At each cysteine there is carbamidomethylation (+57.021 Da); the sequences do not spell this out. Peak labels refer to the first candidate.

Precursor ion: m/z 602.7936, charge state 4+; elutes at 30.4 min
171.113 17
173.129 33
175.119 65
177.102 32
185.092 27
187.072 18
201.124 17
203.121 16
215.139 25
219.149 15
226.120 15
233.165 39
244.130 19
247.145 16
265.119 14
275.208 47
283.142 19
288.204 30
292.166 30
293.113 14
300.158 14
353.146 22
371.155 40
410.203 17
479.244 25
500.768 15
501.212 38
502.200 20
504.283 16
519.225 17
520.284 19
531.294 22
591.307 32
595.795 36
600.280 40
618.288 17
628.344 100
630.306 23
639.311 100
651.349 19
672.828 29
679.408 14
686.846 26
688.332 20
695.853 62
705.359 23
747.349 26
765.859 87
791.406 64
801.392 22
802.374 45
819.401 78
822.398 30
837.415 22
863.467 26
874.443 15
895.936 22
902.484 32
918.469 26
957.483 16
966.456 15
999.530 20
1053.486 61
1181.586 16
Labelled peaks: y2+ +KK at 275.208, y4+ +ND at 504.283, y5+ +F at 651.349, y7+ +GE at 837.415, y8+ +E at 966.456, y9+ +S at 1053.486, y10+ +K at 1181.586, y11++ +Y at 672.828, y13++ +GE at 765.859, y14++ +I at 822.398, y15++ +F at 895.936, b5+ at 519.225, b6+ +V at 618.288, y4-NH3++ at 244.130, y7-H2O+ at 819.401, y7-H2O++ at 410.203, b4-NH3+ at 371.155, b5-H2O+ at 501.212, b5-NH3+ at 502.200, b6-H2O+ at 600.280, b7-H2O+ at 747.349, IGE internal at 300.158
Match: QTTGMVFIGEYKSEGEFNDKK (very high, 99%)
Error: +3.6 ppm | Explained intensity: 36% | Backbone bonds with an ion: 12 of 20 | Source protein: Vitellogenin A (VgA, A0A1L5LBJ0)

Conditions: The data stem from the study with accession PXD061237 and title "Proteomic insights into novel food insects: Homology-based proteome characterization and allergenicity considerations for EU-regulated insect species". Experimental condition: material: dried whole insect powder. Protein digestion was performed with trypsin. Mass spectrometer used: Q Exactive HF.